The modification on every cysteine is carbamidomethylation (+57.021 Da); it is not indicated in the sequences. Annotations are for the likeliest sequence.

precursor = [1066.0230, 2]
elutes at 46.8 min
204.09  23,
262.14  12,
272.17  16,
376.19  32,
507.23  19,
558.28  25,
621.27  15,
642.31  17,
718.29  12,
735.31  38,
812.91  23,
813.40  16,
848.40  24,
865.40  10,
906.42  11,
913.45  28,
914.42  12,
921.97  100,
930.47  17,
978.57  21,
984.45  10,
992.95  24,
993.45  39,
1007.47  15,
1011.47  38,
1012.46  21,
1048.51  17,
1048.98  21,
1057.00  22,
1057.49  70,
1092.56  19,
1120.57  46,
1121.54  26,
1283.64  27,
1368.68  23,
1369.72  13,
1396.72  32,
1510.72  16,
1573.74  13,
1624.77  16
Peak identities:
- y2 +DK, 262.14
- y3 +N, 376.19
- y4 +M, 507.23
- y5 +N, 621.27
- y6 +N, 735.31
- y7 +I, 848.40
- y8 +Y, 1011.47
- y13, 1573.74
- y15²⁺ +IR, 921.97
- b7, 906.42
- b8 +T, 1007.47
- b9 +I, 1120.57
- b10 +Y, 1283.64
- b10²⁺, 642.31
- b11 +I, 1396.72
- b12 +N, 1510.72
- b13 +N, 1624.77
- b13²⁺, 812.91
- b16²⁺ +MND, 992.95
- y6-NH3, 718.29
- y8-H2O, 993.45
- y15-NH3²⁺, 913.45
- b16-NH3²⁺, 984.45
- precursor-H2O²⁺, 1057.00
- precursor-NH3²⁺, 1057.49
Possible sequences:
* (ac)-MDIRPNHTIYINNMNDK 0.99
Mods: acetylation on the N-terminus
Calculated mass: 2129.9986 Da
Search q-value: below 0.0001
From protein: U2 small nuclear ribonucleoprotein B'' (SNRPB2, P08579)
Residues: 1-17
Organism: Homo sapiens
Precursor neutral mass: 2130.031 Da
Residues whose order the peaks leave open: M1-D2, I3-R4, P5-H7

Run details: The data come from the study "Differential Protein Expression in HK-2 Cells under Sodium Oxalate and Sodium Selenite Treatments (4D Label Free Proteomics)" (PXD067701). Taxon: Homo sapiens. Experimental condition: strain: HK-2; material: cells; treatment: sodium oxalate. The protein sample was treated with trypsin for digestion. Measured on Q Exactive (HCD).